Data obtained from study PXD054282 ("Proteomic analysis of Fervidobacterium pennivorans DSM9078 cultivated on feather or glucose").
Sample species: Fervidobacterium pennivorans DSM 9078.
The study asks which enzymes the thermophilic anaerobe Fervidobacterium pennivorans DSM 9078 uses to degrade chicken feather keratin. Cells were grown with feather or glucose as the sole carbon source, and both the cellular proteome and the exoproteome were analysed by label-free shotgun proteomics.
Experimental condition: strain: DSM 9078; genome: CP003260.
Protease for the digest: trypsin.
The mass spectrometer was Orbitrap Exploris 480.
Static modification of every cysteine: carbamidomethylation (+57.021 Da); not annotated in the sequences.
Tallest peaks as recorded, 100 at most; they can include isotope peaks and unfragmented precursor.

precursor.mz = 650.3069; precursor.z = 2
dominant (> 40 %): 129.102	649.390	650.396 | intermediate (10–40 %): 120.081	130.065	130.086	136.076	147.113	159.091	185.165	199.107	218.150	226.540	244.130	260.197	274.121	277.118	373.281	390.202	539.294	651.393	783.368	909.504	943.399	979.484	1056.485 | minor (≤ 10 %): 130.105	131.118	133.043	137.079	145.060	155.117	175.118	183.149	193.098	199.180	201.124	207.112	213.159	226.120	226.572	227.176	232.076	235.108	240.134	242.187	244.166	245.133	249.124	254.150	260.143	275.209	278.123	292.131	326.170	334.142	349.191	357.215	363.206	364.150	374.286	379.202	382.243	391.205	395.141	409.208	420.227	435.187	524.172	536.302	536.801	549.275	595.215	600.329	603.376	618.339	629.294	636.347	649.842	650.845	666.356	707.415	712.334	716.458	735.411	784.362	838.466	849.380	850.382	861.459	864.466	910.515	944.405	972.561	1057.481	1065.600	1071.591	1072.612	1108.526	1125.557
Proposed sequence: SGVLCAYEAMKA 0.99
Modifications: only the fixed ones
Molecular formula: C55H90N14O18S2
Monoisotopic mass: 1298.5999 Da
Intensity explained: 21%
Peptide ends: one end was not made by the enzyme
Ions assigned:
133.043	imm. C(cam)
136.076	imm. Y
137.079	imm. Y 13C
145.060	b2
201.124	y2-NH3
218.150	y2
226.120	b3-H2O
244.130	b3
245.133	b3 13C
349.191	y3
357.215	b4
364.150	internal-AYE
395.141	internal-CAY
420.227	y4
435.187	internal-AYEA
549.275	y5
712.334	y6
783.368	y7
943.399	y8
944.405	y8 13C
1056.485	y9
1057.481	y9 13C